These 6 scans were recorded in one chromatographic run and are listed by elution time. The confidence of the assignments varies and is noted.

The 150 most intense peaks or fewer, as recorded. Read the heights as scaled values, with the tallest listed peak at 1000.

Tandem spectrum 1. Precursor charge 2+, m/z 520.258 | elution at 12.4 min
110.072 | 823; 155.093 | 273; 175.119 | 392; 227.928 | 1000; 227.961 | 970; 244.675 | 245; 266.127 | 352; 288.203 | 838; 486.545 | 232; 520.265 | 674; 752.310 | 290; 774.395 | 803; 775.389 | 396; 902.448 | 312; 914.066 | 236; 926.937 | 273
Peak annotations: 110.072 [immonium H], 175.119 [y1], 266.127 [b2], 288.203 [y2], 752.310 [b6], 774.395 [y6], 902.448 [y7]
Interpretation: HQAHYDLR (confidence 0.85)

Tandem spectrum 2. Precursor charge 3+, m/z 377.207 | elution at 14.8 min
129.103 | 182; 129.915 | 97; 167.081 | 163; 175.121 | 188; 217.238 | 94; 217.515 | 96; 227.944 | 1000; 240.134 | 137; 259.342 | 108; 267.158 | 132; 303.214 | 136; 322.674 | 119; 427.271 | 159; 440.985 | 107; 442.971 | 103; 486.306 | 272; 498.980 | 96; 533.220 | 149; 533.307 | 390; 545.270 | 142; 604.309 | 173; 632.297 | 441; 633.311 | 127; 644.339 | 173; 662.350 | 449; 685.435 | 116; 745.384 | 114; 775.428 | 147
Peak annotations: none made
Interpretation: none found

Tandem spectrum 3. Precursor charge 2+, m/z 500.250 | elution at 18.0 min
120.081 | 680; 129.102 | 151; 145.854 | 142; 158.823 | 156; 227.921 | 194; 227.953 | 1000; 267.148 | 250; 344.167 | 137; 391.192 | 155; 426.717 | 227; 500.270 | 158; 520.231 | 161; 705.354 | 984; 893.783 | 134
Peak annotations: 120.081 [immonium F], 267.148 [a2], 391.192 [y3], 426.717 [y7(2+)], 520.231 [y4], 705.354 [y6]
Interpretation: FFGKESER (confidence 0.90)

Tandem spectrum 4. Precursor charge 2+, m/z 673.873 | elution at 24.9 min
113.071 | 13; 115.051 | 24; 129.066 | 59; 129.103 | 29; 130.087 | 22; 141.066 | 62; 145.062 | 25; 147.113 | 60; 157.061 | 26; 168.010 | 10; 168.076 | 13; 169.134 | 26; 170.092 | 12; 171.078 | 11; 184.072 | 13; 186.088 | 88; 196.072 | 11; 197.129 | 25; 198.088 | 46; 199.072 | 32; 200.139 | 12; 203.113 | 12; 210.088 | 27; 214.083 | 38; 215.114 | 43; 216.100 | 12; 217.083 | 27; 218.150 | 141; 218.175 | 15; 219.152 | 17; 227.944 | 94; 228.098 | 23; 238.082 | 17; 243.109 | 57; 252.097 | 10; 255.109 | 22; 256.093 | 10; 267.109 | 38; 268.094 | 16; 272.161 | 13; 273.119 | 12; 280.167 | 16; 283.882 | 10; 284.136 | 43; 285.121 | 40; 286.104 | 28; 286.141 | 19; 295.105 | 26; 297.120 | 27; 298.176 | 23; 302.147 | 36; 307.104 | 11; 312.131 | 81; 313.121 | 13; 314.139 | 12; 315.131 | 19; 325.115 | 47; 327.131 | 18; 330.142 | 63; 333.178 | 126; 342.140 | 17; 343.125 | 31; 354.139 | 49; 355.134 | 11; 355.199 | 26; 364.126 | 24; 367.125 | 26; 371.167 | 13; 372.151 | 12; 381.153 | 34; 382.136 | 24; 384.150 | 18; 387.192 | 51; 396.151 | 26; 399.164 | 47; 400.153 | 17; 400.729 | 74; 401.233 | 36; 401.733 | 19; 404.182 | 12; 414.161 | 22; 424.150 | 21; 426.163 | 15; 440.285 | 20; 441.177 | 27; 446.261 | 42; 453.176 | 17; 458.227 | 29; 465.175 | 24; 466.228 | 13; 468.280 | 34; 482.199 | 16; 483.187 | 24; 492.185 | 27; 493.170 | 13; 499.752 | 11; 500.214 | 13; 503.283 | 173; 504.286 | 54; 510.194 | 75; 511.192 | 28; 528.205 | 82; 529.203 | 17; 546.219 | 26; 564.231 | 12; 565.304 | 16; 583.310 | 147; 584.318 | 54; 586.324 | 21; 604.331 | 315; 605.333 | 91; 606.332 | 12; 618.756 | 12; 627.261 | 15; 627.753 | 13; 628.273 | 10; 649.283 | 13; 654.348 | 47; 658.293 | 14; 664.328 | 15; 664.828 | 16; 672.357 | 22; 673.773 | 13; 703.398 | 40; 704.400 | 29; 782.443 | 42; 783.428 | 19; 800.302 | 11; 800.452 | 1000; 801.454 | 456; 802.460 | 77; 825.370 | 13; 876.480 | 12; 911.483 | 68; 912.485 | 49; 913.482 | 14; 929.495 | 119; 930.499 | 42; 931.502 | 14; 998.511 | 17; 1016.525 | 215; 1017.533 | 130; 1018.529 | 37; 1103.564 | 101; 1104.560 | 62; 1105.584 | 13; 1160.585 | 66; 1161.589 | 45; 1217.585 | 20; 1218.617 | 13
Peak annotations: none made
Interpretation: none found

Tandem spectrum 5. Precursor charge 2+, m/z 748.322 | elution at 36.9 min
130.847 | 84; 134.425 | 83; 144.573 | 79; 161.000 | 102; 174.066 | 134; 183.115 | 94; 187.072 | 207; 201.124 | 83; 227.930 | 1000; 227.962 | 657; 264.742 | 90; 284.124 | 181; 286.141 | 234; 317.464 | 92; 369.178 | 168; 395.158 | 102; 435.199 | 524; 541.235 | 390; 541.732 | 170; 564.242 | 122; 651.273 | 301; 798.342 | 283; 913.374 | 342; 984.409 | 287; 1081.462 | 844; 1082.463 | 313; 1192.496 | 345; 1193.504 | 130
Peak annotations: none made
Interpretation: no peptide assigned

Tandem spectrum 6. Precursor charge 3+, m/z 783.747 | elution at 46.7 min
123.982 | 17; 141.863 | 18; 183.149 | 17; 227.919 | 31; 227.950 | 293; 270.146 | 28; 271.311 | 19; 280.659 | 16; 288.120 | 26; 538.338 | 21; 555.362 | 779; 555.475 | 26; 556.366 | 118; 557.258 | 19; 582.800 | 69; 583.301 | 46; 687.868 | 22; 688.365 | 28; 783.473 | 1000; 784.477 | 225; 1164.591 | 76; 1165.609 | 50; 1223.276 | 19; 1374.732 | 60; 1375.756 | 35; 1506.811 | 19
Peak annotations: 288.120 [b3], 557.258 [b6-18], 582.800 [y11(2+)], 583.301 [y11(2+) isotope], 687.868 [y13(2+)], 688.365 [y13(2+) isotope], 1164.591 [y11], 1374.732 [y13]
Interpretation: TGESTVLSSIPLPSDDFKGTGIK (confidence 0.60)

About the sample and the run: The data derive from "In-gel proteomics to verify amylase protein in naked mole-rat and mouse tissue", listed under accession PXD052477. Species listed for the study: Mus musculus and Heterocephalus glaber. Tissue homogenized in RIPA, SDS-PAGE, gel bands (22-65 kDa) excised, reduced, alkylated, trypsin digested, StageTip cleanup; nanoLC C18 on Orbitrap Exploris 480 with FAIMS (-40/-60 V), DDA top 12. Sample conditions: extract: in-gel tryptic digest. The peptides come from proteins digested with trypsin. Instrument and fragmentation method: Orbitrap Exploris 480, HCD.